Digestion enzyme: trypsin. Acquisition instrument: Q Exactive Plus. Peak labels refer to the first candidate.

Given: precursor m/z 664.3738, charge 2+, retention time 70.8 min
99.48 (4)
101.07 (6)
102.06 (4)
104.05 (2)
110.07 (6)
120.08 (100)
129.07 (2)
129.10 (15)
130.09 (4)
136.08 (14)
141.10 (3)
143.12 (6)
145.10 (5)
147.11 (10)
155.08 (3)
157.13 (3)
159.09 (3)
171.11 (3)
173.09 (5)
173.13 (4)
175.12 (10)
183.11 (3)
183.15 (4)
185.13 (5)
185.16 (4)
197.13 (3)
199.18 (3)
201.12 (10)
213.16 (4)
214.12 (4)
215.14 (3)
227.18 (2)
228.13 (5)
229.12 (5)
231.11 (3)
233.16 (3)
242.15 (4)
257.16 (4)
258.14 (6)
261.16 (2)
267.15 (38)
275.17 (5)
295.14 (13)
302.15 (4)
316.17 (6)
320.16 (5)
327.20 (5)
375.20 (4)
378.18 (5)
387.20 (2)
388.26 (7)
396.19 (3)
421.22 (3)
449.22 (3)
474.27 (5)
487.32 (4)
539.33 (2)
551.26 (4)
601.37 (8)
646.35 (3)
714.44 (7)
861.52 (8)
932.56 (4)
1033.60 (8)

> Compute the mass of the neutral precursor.
That works out to 1326.733 Da: (m/z − 1.00728) × 2.

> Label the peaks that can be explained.
  147.11 y1
  275.17 y2
  388.26 y3
  487.32 y4
  601.37 y5
  714.44 y6
  861.52 y7
  932.56 y8
  1033.60 y9
  295.14 b2
  396.19 b3
  129.10 y1-H2O
  130.09 y1-NH3
  257.16 y2-H2O
  258.14 y2-NH3
  378.18 b3-H2O
  449.22 b4-H2O
  267.15 a2
  145.10 internal TA-CO
  155.08 internal TA-H2O
  173.09 internal TA
  185.16 internal VL-CO
  213.16 internal VL
  214.12 internal NV
  228.13 internal IN
  233.16 internal FI-CO
  242.15 internal LQ
  261.16 internal FI
  302.15 internal FTA-H2O
  320.16 internal FTA
  327.20 internal INV
  375.20 internal FIN
  474.27 internal FINV
  101.07 Imm-Q
  120.08 Imm-F

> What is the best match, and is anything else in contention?
#1 FFTAFINVLQK [99%]

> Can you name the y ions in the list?
y1, y2, y3, y4, y5, y6, y7, y8 and y9.